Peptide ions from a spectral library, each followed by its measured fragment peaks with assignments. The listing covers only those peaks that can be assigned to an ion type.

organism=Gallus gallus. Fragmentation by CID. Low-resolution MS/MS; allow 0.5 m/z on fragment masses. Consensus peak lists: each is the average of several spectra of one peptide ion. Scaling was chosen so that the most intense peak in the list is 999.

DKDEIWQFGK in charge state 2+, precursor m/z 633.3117
204.20 51 y2
226.10 202 b2-H2O
244.20 88 b2
341.20 91 b3-H2O
351.30 225 y3
352.30 34 y3+i
359.20 168 b3
461.30 64 y4-H2O
462.30 102 y4-NH3
470.20 107 b4-H2O
479.30 182 y4
480.30 39 y4+i
488.30 86 b4
573.30 50 a5
576.10 999 y9^2
583.30 140 b5-H2O
601.30 323 b5
602.30 83 b5+i
624.70 932 prec-H2O^2
665.40 780 y5
666.40 251 y5+i
769.30 48 b6-H2O
778.40 344 y6
779.40 133 y6+i
787.30 162 b6
788.40 54 b6+i
889.40 30 y7-H2O
897.40 34 b7-H2O
898.40 50 b7-NH3
907.40 373 y7
908.50 169 y7+i
915.40 143 b7
916.40 58 b7+i
1022.40 776 y8
1023.50 376 y8+i
1045.50 30 b8-NH3
1062.40 146 b8
1063.40 70 b8+i
1119.40 68 b9
1120.50 39 b9+i
Estimated probability: 99%

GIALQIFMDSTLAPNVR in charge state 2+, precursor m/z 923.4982
468.40 23 y4-NH3
485.40 988 y4
486.40 111 y4+i
556.40 619 y5
557.40 82 y5+i
669.50 55 y6
670.50 10 y6+i
770.50 30 y7
874.40 25 b8
875.30 10 b8+i
989.40 24 b9
990.40 10 b9+i
1076.40 23 b10
1103.60 25 y10
1159.40 24 b11-H2O
1177.40 44 b11
1178.40 15 b11+i
1250.60 37 y11
1251.70 13 y11+i
1290.40 454 b12
1291.50 153 b12+i
1343.50 237 b13-H2O
1344.50 95 b13-H2O+i
1361.50 999 b13
1362.50 367 b13+i
1671.70 30 b16
1672.70 15 b16+i
Estimated probability: 99%